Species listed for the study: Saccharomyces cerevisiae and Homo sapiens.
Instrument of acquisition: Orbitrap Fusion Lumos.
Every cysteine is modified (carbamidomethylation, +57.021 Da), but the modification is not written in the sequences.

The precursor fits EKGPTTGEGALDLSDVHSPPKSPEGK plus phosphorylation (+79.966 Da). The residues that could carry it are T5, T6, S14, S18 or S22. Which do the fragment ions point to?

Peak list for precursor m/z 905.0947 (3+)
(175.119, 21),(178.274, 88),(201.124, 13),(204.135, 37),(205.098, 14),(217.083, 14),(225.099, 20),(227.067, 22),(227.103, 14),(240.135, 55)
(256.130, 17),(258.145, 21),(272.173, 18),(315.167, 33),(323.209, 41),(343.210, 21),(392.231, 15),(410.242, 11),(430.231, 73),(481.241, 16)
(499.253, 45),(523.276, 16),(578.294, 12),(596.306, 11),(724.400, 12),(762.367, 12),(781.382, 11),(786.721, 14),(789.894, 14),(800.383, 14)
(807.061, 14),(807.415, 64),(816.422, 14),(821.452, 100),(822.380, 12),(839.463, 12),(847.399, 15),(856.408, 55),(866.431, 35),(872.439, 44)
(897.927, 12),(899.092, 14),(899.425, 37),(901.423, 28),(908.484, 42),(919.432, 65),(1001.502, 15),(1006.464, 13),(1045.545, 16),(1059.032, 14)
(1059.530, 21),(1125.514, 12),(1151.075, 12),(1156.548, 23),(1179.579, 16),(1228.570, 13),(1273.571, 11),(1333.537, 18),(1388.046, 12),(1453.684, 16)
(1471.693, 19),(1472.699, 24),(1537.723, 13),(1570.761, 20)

S22 bears the modification, and the peptide is EKGPTTGEGALDLSDVHSPPKS(ph)PEGK. Ion(s) b(18)^2 at 897.927, y(8) at 919.432 and b(21)^2 at 1059.032: match for S22, no match for S18. For y(8) at 919.432, b(15) at 1471.693 and b(16) at 1570.761, S22 gives a match and placement on S14 gives none. S22 accounts for y(8) at 919.432, b(12) at 1156.548 and b(16) at 1570.761, which T6 cannot do.

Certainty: almost certain
Explained peaks: int(LS) at 201.124, y(2) at 204.135, int(HS) at 225.099, int(PE) at 227.103, b(2)-18 at 240.135, int(GPT) at 256.130, b(2) at 258.145, b(3) at 315.167, int(PPK) at 323.209, int(SPPK) at 410.242, y(4) at 430.231, y(5)-98 at 499.253, y(10)-98^2 at 523.276, b(6)-18 at 596.306, y(7)-98 at 724.400, b(8) at 800.383, y(8)-98 at 821.452, y(7) at 822.380, p-98^3 at 872.439, b(18)^2 at 897.927, p-18^3 at 899.092, p-17^3 at 899.425, y(8)-18 at 901.423, y(9)-98 at 908.484, y(8) at 919.432, y(20)-98^2 at 1001.502, y(9) at 1006.464, y(10)-98 at 1045.545, b(21)^2 at 1059.032, b(21)^2 isotope at 1059.530, y(10)-18 at 1125.514, y(23)-98^2 at 1151.075, b(12) at 1156.548, y(24)-98^2 at 1179.579, y(24)^2 at 1228.570, b(15)-18 at 1453.684, b(15) at 1471.693, b(15) isotope at 1472.699, b(16) at 1570.761